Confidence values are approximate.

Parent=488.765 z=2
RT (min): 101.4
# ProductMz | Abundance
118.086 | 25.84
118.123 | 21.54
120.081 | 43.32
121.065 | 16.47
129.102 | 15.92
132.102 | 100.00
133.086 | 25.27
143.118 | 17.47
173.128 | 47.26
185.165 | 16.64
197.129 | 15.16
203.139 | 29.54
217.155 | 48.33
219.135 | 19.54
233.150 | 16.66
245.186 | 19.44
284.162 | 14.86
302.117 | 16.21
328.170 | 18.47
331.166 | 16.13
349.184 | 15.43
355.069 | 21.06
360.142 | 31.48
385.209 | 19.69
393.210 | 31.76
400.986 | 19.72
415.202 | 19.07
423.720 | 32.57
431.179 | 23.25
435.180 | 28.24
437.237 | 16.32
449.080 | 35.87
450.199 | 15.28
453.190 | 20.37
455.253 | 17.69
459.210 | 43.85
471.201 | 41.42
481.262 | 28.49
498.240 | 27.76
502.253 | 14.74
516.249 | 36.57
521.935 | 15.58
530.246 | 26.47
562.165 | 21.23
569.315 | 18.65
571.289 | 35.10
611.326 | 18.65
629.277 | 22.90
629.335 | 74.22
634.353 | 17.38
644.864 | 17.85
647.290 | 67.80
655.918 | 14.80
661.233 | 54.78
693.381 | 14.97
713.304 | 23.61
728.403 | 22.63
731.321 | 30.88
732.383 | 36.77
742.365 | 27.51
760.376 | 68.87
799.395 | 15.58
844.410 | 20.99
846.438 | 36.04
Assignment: MPVSTMLVV
Estimated probability: 98%
PTMs: none
Formula: C43H77N9O12S2
Explained intensity: 28%
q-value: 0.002
From protein: Mucin-17 (MUC17, Q685J3)
Position in protein: 3169-3177
Species: Homo sapiens
Residues the ladder does not order: M1-V3
Peak identities: internal PVSTML at 629.335, b7 at 760.376, b6 at 647.290, y2 at 217.155, a7 at 732.383, b5 at 516.249, b5-H2O at 498.240, b7-H2O at 742.365, y1 at 118.086, b6-H2O at 629.277, internal PVST at 385.209, b4 at 415.202, b3 at 328.170, internal PVS at 284.162

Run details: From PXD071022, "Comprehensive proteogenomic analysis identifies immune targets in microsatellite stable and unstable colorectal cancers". The sample under study is from Homo sapiens. Conditions of this sample: material: primary tumor tissue (rectum); clinical group: rectum adenocarcinoma; extract: HLA class I peptides (W6/32 immunoprecipitation). The experiment did not involve protease digestion of the sample. Which instrument? Orbitrap Ascend.